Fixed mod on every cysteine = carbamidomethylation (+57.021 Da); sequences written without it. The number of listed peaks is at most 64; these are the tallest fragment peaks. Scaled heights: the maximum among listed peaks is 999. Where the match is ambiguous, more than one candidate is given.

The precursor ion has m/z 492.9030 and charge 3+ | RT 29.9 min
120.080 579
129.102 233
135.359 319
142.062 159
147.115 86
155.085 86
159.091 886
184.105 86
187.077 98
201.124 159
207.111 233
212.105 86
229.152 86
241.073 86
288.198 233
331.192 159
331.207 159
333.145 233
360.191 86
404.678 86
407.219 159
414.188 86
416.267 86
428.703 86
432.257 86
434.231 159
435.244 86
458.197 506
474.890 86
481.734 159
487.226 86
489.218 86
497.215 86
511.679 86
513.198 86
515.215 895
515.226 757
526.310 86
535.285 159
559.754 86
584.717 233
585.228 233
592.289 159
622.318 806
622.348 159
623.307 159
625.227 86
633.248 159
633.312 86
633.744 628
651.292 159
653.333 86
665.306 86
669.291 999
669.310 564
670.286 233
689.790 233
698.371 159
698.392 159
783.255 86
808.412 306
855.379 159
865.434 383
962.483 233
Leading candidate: RGEDGPGWSTTWK [99%]
Modifications: none
Precursor error: +5.3 ppm
Share of listed intensity explained: 45%
Bond coverage: 8 of 12
Fragment assignments: {"129.10": "y1-H2O", "147.12": "y1", "155.09": "int GP", "159.09": "W immonium", "212.11": "int GPG", "434.23": "y3", "458.20": "b4", "481.73": "y8^2", "487.23": "parent-NH3^3", "497.22": "b5-H2O", "515.23": "b5", "535.29": "y4", "622.32": "y5", "651.29": "b7-H2O", "669.29": "b7", "670.29": "b7 13C", "808.41": "y6", "855.38": "b8", "865.43": "y7", "962.48": "y8"}

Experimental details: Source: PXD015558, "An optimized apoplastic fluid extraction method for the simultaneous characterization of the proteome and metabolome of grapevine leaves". Source species: Vitis vinifera. The study optimises a vacuum-infiltration-centrifugation method to extract apoplastic fluid from grapevine leaves for simultaneous proteome and metabolome profiling. Two cultivars, Trincadeira and Regent, were sampled from clonal plants. Proteins were fractionated by 1D gel and digested in-gel. Experimental condition: material: leaf apoplastic fluid; extract: apoplastic proteins, methanol/ammonium acetate precipitated, in-gel trypsin digest. The peptides result from digestion with trypsin. The instrument was TripleTOF 6600.